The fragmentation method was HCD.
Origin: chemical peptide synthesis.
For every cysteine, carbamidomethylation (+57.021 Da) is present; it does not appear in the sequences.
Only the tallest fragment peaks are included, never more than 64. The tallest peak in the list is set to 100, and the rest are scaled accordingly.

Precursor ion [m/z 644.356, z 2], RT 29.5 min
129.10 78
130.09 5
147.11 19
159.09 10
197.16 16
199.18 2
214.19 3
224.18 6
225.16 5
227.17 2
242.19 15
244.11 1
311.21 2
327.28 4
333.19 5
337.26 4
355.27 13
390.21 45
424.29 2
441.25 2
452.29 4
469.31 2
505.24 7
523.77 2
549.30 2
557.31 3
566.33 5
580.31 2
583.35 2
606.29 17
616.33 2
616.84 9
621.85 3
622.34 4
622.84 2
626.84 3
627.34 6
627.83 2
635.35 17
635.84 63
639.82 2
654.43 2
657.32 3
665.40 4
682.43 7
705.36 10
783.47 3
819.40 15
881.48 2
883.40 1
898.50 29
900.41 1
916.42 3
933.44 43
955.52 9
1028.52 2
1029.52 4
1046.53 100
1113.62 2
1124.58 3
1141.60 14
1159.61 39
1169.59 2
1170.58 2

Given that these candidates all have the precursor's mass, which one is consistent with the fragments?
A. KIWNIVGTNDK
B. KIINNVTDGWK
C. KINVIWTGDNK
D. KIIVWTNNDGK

B
Per candidate, the matched b and y ions number 7 for A, 21 for B, 7 for C and 9 for D.

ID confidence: 0.99
Peaks accounted for:
147.11: y1
333.19: y2
390.21: y3
505.24: y4
606.29: y5
705.36: y6
819.40: y7
933.44: y8
1046.53: y9
523.77: y9^2
1159.61: y10
580.31: y10^2
242.19: b2
355.27: b3
469.31: b4
583.35: b5
682.43: b6
783.47: b7
898.50: b8
955.52: b9
1141.60: b10
129.10: y1-H2O
130.09: y1-NH3
916.42: y8-NH3
1028.52: y9-H2O
224.18: b2-H2O
225.16: b2-NH3
337.26: b3-H2O
452.29: b4-NH3
566.33: b5-NH3
665.40: b6-NH3
881.48: b8-NH3
1124.58: b10-NH3
214.19: a2
327.28: a3
654.43: a6
635.35: precursor-H2O^2
635.84: precursor-NH3^2
199.18: internal-II-CO
227.17: internal-II
244.11: internal-GW
441.25: internal-INNV
159.09: imm. W